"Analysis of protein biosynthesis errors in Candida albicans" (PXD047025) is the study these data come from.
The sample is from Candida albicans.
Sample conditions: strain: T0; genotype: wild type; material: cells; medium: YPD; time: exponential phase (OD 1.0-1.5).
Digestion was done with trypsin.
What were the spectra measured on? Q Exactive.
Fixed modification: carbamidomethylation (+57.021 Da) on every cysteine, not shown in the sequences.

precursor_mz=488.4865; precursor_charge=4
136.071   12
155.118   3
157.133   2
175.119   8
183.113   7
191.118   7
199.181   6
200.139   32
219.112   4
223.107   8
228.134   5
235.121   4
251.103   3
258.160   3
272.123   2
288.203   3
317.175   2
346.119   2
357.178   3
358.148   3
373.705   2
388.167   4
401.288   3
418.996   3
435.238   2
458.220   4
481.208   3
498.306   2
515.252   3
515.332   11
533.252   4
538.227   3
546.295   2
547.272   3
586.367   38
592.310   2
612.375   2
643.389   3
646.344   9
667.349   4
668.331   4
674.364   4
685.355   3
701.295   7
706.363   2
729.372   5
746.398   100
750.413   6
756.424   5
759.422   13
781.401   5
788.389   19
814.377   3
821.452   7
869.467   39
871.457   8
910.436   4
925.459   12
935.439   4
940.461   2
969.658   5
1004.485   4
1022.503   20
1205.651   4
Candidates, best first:
- AKSTIDDFYENYNSKR (fairly high, 90%)
Modified residues: none
Chemical formula: C85H127N23O30
Theoretical neutral mass: 1949.9119 Da
Error: +2.5 ppm
Explained intensity: 13%
Species: Candida albicans
Neutral mass: 1949.917 Da
Stretches of unproven order: S3-Y9, Y12-K15
Annotation:
175.119	y1
183.113	b2-NH3
200.139	b2
357.178	b7-H2O^2+
667.349	y5
781.401	y6
910.436	y7
940.461	y15^2+
Likely interfering peptide: NLCANLIR [z=2] - b2 228.134, y2 288.203, b3 388.167, y3 401.288, y4 515.332, y5 586.367, y6 746.398